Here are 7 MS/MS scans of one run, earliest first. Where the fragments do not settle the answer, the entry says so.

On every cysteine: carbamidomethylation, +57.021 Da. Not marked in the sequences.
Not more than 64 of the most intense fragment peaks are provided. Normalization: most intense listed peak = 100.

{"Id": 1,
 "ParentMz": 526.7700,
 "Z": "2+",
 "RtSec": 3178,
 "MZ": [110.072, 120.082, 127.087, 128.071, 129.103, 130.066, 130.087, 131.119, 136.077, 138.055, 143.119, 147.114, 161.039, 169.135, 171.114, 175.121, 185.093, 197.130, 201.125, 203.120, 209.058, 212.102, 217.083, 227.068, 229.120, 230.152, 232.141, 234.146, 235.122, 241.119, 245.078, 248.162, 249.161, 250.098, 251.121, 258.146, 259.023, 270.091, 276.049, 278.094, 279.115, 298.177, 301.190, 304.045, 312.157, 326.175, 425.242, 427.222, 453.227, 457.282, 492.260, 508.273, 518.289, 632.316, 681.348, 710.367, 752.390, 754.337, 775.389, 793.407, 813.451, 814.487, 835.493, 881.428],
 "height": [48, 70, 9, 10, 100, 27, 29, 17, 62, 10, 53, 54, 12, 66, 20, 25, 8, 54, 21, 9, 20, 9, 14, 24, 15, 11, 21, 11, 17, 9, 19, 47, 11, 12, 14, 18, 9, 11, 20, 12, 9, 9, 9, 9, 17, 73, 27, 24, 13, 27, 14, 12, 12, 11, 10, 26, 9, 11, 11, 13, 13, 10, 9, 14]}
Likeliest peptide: AVEAYLEEK as its M+1 isotope
Confidence: moderate, 80%
Precursor neutral mass: 1051.525 Da (M+1 peak)
Explained peaks:
129.103 y1-18
130.087 y1-17
136.077 immonium Y
143.119 a2
147.114 y1
171.114 b2
258.146 y2-18
518.289 y4
681.348 y5
752.390 y6
881.428 y7

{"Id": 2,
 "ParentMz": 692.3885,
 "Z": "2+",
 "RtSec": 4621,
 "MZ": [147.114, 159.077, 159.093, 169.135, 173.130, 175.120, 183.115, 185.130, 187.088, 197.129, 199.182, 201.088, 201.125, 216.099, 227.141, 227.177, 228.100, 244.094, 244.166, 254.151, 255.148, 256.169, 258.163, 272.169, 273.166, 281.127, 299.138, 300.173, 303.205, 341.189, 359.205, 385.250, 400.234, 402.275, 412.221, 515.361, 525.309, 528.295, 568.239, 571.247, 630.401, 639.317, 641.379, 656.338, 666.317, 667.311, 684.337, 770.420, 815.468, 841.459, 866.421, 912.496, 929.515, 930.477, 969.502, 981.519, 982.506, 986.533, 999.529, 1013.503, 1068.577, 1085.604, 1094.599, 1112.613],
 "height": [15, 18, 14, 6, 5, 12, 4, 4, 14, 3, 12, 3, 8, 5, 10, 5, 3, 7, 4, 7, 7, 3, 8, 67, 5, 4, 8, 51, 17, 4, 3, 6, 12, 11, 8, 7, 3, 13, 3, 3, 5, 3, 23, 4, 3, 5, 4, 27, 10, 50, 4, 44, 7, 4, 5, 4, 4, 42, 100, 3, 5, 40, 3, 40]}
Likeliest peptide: SAILSAAELQQPR
Confidence: moderate, 75%
Precursor neutral mass: 1382.762 Da
Explained peaks:
159.077 b2
173.130 int LS-28
175.120 y1
183.115 int LS-18
185.130 int AI
199.182 int IL-28
201.088 int AE
201.125 int LS
227.177 int IL
244.166 a3
254.151 b3-18
255.148 y2-17
385.250 b4
400.234 y3
525.309 b6-18
528.295 y4
641.379 y5
770.420 y6
841.459 y7
912.496 y8
981.519 y9-18
982.506 y9-17
999.529 y9
1094.599 b11-18
1112.613 b11

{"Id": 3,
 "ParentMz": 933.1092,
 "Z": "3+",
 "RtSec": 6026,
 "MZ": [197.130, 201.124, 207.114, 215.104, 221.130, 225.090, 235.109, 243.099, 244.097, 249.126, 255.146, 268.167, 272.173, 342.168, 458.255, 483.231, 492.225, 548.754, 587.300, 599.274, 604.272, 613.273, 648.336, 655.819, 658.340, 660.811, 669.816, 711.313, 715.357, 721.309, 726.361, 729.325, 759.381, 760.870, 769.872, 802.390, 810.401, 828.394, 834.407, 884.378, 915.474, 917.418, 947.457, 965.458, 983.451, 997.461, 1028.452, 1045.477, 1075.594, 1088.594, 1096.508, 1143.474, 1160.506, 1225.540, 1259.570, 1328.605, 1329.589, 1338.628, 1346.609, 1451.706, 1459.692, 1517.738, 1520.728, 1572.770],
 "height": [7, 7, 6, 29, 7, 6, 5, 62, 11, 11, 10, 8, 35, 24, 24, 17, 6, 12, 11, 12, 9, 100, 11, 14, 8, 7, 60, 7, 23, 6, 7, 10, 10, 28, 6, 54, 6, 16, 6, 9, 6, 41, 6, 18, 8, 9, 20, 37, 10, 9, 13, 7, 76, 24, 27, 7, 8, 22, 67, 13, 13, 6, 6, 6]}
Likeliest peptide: (ac)-AEVYSHVHMELISVDQDSGAEWPR
Confidence: strong, 85%
Calculated mass: 2796.2813 Da
Bonds covered: 19 of 23
Precursor neutral mass: 2796.306 Da
Explained peaks:
201.124 int IS
215.104 a2
225.090 b2-18
243.099 b2
244.097 int DQ
255.146 y2-17
272.173 y2
342.168 b3
458.255 y3
483.231 b8(2+)
548.754 b9(2+)
587.300 y4
604.272 b10-18(2+)
613.273 b10(2+)
658.340 y5
660.811 b11-18(2+)
669.816 b11(2+)
711.313 b6-18
715.357 y6
726.361 b12(2+)
729.325 b6
760.870 b13-18(2+)
769.872 b13(2+)
802.390 y7
810.401 b14-18(2+)
828.394 b7
917.418 y8
965.458 b8
1028.452 y9-17
1045.477 y9
1143.474 y10-17
1160.506 y10
1225.540 b10
1259.570 y11
1328.605 y12-18
1329.589 y12-17
1338.628 b11
1346.609 y12
1451.706 b12
1459.692 y13
1520.728 b13-18
1572.770 y14

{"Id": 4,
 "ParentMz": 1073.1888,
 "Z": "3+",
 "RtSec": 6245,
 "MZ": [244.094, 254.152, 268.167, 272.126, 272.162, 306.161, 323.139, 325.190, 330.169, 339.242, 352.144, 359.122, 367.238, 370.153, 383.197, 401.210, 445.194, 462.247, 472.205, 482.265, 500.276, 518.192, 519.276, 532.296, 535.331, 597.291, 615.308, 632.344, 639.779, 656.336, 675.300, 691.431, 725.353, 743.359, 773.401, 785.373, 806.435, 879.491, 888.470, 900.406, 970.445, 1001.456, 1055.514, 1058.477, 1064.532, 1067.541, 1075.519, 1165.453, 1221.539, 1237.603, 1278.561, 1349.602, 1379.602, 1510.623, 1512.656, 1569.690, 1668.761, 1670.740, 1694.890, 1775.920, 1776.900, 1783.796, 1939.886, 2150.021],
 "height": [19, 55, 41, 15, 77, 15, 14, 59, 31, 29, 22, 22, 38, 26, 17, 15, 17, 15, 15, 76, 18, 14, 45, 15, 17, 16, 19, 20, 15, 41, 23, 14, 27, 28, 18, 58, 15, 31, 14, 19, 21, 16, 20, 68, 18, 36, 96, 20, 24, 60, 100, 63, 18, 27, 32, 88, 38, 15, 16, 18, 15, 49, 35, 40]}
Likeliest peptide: VATLDDQPNLPIGVDVGYAGYGTDEHGGVMR as its M+1 isotope
Confidence: very strong, 99%
Calculated mass: 3215.5193 Da
Bonds covered: 21 of 30
Protein's organism: Bombyx mori
Precursor neutral mass: 3216.545 Da (M+1 peak)
Explained peaks:
244.094 int DQ
254.152 b3-18
268.167 int PIG
272.126 int GVD
272.162 b3
306.161 y2
325.190 int PNL
330.169 int TLD
359.122 int DDQ
367.238 b4-18
445.194 int TLDD
462.247 y4
472.205 int LDDQ
482.265 b5-18
500.276 b5
519.276 y5
535.331 int PNLPI
597.291 b6-18
615.308 b6
639.779 y12(2+)
656.336 y6
675.300 y13(2+)
725.353 b7-18
743.359 b7
785.373 y7
900.406 y8
970.445 y19(2+)
1001.456 y9
1058.477 y10
1067.541 b10
1075.519 y21(2+)
1221.539 y11
1237.603 y24(2+)
1278.561 y12
1349.602 y13
1512.656 y14
1569.690 y15
1668.761 y16
1783.796 y17
1939.886 y19
2150.021 y21

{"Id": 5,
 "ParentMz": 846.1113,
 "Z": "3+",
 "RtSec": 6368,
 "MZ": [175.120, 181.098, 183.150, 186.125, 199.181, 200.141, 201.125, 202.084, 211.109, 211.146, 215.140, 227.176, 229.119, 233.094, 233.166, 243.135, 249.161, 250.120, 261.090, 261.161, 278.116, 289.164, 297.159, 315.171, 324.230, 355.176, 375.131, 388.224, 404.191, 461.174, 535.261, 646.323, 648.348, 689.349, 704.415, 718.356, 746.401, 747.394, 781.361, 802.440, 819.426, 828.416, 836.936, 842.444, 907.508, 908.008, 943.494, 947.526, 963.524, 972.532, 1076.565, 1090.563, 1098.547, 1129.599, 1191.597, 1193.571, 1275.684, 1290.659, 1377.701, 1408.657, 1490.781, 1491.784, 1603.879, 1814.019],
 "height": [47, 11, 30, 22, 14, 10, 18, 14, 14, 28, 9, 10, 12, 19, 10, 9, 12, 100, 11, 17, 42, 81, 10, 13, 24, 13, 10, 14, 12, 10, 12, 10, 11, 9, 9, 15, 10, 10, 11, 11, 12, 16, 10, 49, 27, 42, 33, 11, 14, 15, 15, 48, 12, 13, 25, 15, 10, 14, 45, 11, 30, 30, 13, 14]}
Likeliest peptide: NYNSIEPIILSVDEKDEVTISR as its M+2 isotope
Confidence: strong, 95%
Calculated mass: 2533.2912 Da
Bonds covered: 11 of 21
Protein's organism: Bombyx mori
Precursor neutral mass: 2535.312 Da (M+2 peak)
Explained peaks:
175.120 y1
250.120 a2
261.090 b2-17
278.116 b2
297.159 int NSI-18
315.171 int NSI
324.230 int PII
375.131 b3-17
689.349 y12(2+)
802.440 y14(2+)
819.426 y7
907.508 y16(2+)
908.008 y16(2+)+i
947.526 y8
963.524 y17-17(2+)
1076.565 y9
1191.597 y10
1290.659 y11
1377.701 y12
1490.781 y13
1491.784 y13+i
1603.879 y14
1814.019 y16

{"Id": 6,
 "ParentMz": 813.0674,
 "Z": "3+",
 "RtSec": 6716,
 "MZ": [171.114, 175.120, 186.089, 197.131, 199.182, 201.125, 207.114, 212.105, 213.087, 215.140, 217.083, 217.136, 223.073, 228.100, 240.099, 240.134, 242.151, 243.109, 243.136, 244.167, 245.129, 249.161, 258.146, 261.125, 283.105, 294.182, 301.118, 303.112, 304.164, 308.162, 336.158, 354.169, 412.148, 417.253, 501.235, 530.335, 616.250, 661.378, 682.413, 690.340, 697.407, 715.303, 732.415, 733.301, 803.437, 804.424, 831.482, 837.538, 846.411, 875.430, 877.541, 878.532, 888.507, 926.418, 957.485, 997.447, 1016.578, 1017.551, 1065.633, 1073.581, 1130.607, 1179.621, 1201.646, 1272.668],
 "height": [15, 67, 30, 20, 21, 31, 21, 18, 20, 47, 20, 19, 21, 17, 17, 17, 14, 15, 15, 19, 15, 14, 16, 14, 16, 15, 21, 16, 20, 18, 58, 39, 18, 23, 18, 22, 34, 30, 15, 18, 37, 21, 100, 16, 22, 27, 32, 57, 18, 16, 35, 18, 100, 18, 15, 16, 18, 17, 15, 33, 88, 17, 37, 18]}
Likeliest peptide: EDGQFGVISACAAGGQGVAMLLER as its M+1 isotope
Confidence: very strong, 99%
Calculated mass: 2435.1573 Da
Bonds covered: 13 of 23
Protein's organism: Bombyx mori
Precursor neutral mass: 2436.180 Da (M+1 peak)
Explained peaks:
175.120 y1
186.089 int AGG
217.083 a2
243.109 int GGQ
301.118 int DGQ
303.112 int ACA
304.164 y2
412.148 b4-18
417.253 y3
530.335 y4
616.250 b6-18
661.378 y5
715.303 b7-18
732.415 y6
831.482 y7
846.411 b8
888.507 y8
1016.578 y9
1073.581 y10
1130.607 y11
1201.646 y12

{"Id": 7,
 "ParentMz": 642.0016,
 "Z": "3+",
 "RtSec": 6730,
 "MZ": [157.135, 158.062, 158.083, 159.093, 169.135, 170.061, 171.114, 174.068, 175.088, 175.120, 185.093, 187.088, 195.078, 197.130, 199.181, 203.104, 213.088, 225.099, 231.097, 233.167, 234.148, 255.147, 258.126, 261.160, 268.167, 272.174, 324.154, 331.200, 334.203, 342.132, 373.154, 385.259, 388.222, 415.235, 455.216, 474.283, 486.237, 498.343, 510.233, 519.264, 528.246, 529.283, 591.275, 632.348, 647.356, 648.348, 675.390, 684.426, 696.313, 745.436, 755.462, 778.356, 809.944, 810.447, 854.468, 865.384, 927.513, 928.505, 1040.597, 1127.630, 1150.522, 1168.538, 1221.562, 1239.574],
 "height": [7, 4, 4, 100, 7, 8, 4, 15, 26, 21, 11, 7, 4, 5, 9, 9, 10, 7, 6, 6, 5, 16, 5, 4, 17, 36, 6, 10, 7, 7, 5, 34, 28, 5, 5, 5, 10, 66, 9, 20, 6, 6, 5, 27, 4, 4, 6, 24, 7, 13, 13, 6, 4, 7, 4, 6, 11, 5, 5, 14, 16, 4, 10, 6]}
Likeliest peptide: ETELWHSLGDAWLIPR as its M+1 isotope
Confidence: very strong, 99%
Calculated mass: 1921.9686 Da
Bonds covered: 10 of 15
Precursor neutral mass: 1922.983 Da (M+1 peak)
Explained peaks:
159.093 immonium W
171.114 int LG
175.120 y1
203.104 a2
213.088 b2-18
225.099 int HS
231.097 b2
255.147 y2-17
258.126 int AW
272.174 y2
334.203 y5-17(2+)
342.132 b3-18
373.154 int DAW
385.259 y3
455.216 b4-18
486.237 int DAWL
498.343 y4
684.426 y5
755.462 y6
778.356 b6-18
865.384 b7-18
927.513 y8
1040.597 y9
1127.630 y10
1150.522 b10-18
1168.538 b10
1221.562 b11-18
1239.574 b11

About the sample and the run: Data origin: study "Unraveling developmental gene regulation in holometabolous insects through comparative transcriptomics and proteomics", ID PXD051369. In terms of species, the sample is from Bombyx mori. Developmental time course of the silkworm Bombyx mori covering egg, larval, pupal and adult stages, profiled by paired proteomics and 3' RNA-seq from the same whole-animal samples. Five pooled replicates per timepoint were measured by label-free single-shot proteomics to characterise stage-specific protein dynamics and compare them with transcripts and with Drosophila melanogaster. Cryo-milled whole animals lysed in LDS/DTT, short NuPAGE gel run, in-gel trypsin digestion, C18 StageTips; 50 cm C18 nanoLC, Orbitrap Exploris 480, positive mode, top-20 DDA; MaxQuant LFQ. Proteins were subjected to digestion with trypsin. Acquired on Orbitrap Exploris 480 with HCD.